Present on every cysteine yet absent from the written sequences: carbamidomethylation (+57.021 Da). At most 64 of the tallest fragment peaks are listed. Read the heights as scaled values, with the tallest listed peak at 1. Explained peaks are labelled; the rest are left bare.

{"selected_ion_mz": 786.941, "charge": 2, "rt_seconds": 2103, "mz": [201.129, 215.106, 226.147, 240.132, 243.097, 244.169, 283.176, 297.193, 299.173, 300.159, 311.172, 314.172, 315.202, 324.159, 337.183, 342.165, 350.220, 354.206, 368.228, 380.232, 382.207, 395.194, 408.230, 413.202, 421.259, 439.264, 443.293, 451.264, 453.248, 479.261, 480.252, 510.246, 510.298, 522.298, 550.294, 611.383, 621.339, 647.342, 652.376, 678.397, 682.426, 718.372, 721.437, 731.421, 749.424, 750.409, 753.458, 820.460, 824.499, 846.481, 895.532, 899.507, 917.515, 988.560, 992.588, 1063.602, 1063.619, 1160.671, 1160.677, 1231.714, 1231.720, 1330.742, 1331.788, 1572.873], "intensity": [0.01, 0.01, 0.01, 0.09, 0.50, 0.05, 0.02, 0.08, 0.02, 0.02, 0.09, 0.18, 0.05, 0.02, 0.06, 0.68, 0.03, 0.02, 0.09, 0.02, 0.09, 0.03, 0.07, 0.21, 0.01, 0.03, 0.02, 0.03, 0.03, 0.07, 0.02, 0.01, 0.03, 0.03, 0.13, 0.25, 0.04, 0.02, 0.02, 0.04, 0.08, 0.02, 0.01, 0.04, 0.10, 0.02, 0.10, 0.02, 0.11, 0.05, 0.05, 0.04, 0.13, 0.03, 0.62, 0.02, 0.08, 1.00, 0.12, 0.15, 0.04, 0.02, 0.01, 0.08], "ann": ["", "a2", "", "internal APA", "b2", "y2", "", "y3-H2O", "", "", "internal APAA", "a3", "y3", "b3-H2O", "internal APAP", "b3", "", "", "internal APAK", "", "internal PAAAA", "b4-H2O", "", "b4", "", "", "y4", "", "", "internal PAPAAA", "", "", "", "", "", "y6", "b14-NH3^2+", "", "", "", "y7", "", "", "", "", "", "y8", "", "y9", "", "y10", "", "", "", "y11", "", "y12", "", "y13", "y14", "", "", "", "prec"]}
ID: (ac)-AEVAPAPAAAAPAKAPK (0.99)
Modified residues: acetylation on the N-terminus
Chemical formula: C71H117N19O21
Calculated monoisotopic mass: 1571.8671 Da
Backbone bonds with an ion: 13 of 16
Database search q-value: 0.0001

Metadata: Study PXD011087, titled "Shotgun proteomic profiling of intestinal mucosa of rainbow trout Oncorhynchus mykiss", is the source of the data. The sample comes from Oncorhynchus mykiss. Proteolytic enzyme: trypsin. Run on TripleTOF 5600.